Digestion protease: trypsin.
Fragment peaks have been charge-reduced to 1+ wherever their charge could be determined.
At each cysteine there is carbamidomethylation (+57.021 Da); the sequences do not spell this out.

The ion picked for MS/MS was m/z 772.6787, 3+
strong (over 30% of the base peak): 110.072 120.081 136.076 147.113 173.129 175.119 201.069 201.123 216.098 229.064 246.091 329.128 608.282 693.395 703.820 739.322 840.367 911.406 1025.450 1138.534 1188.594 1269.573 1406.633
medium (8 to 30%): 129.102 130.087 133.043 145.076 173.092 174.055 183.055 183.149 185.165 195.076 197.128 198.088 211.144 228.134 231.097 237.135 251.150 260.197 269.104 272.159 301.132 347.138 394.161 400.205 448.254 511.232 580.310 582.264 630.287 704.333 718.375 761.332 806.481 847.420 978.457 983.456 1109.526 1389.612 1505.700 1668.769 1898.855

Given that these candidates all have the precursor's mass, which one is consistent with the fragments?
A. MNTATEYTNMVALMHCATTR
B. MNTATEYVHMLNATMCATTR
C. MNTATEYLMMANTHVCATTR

B, peptide MNTATEYVHMLNATMCATTR.

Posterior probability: 99%
Ions assigned:
  110.072 H immonium
  133.043 C(cam) immonium
  136.076 Y immonium
  173.092 int TA
  175.119 y1
  198.088 int NT-H2O
  216.098 int NT
  228.134 int LN
  229.064 b2-NH3
  231.097 int TE
  237.135 int VH
  246.091 b2
  269.104 int HM
  329.128 b3-H2O
  347.138 b3
  394.161 int TEY
  448.254 y4
  608.282 y5
  703.820 y12^2+
  739.322 y6
  840.367 y7
  911.406 y8
  1025.450 y9
  1138.534 y10
  1269.573 y11
  1389.612 y12-NH3
  1406.633 y12
  1505.700 y13
  1668.769 y14
  1898.855 y16